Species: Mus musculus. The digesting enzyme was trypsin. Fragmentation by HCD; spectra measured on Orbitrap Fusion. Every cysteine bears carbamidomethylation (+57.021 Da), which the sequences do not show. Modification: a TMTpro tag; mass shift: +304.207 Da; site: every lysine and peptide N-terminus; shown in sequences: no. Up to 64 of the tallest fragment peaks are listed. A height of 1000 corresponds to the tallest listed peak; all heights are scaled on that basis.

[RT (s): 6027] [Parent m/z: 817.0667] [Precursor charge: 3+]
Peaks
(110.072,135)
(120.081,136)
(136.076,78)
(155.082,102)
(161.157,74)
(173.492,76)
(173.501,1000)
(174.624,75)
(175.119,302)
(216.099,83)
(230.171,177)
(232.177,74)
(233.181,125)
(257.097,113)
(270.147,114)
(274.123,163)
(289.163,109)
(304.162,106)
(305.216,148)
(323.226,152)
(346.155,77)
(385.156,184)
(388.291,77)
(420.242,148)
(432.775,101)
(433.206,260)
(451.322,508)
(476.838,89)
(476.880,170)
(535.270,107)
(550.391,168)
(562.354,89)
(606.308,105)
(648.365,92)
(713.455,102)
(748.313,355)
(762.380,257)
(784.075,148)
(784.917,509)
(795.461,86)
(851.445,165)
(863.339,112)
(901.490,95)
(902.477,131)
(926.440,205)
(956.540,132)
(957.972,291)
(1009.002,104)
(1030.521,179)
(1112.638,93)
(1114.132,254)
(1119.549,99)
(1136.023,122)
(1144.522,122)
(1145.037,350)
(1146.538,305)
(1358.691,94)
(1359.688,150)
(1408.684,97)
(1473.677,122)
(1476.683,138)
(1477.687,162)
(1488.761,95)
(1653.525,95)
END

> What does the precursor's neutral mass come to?
2448.178 Da, which is the difference m/z − 1.00728 multiplied by 3.

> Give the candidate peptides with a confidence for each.
DDLYDEKVDAEDEER, near certain

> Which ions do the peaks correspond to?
{"imm(Y)": 136.076, "y1": 175.119, "y2": 304.162, "cleaved tag": 305.216, "b1": 420.242, "y3": 433.206, "b2": 535.270, "y6": 748.313, "y10^2": 762.380, "b9^2": 851.445, "y7": 863.339, "b5": 926.440, "y13^2": 957.972, "b12^2": 1009.002}

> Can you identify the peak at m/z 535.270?
The peak at m/z 535.270 is the ion b2, which here means the first 2 residues (DD), charge 1+.

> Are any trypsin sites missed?
The sequence shows 1: after K7.